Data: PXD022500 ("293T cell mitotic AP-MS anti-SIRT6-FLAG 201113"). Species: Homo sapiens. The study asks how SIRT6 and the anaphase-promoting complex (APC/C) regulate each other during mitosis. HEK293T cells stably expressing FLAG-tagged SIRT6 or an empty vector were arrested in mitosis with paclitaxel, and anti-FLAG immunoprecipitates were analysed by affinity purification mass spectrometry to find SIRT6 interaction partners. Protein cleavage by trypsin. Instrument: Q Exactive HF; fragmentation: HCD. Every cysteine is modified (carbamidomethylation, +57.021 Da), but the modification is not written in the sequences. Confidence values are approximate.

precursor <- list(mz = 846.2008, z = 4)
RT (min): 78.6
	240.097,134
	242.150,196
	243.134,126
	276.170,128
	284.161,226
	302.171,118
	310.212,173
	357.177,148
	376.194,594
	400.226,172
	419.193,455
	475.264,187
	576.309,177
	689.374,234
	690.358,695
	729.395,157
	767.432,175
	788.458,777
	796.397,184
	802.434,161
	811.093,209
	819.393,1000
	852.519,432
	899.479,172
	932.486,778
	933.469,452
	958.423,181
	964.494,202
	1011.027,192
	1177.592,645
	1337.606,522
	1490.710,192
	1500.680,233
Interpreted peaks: y3 at 376.194; y4 at 475.264; y5 at 576.309; y6 at 690.358; y7 at 819.393; y8 at 932.486; y11 at 1177.592; y12 at 1337.606; y13 at 1500.680; b3 at 302.171; b3-18 at 284.161; b9-18 at 899.479; LQ internal at 242.150; LE internal at 243.134; LPV internal at 310.212; LEN internal at 357.177
Peptide: LSTLTVSQSLPVLSTLQLYCSSALENTVSNR
Estimated confidence: 90%
Elemental formula: C145H245N39O51S; Precursor mass error: +7.2 ppm; Protein match: Serine/threonine-protein kinase SMG1 (SMG1, Q96Q15); Residues: 1337-1367; Taxon: Homo sapiens